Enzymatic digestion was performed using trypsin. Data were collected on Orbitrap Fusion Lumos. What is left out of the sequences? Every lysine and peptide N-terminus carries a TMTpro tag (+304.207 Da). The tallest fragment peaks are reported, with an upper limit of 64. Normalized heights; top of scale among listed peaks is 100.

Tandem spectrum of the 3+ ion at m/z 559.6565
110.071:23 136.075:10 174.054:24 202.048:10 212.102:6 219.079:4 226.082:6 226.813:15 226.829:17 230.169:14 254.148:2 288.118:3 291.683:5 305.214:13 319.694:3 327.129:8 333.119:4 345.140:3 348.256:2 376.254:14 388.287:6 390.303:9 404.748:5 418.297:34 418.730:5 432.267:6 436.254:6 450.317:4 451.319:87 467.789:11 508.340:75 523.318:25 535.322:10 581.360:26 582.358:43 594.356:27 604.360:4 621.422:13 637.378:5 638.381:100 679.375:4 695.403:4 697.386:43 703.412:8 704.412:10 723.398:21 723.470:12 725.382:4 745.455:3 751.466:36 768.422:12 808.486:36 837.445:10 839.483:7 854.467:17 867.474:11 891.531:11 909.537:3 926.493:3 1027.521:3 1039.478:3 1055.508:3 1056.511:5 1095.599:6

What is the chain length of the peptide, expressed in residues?
Number of residues: 10.

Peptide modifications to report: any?
No modifications to list.

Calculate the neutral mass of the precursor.
The value is 1675.948 Da, the product of (m/z − 1.00728) and 3.

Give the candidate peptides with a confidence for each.
LYGLGTADMK (prob. 99%)

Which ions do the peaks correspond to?
Y immonium (136.075); internal TAD (288.118); y2++ (291.683); intact tag (305.214); internal GTAD (345.140); a1 (390.303); b1 (418.297); y1 (451.319); b2 (581.360); y2 (582.358); b3 (638.381); y3-H2O (679.375); y3 (697.386); a4 (723.470); b4 (751.466); y4 (768.422); b5 (808.486); b6-H2O (891.531); b6 (909.537); y6 (926.493); b8 (1095.599)

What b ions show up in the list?
b1, b2, b3, b4, b5, b6 and b8.

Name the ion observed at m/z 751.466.
It is b4 at m/z 751.466: the first 4 residues (LYGL), charge 1+.

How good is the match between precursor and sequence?
Calculated m/z: 559.6561; error: +0.7 ppm.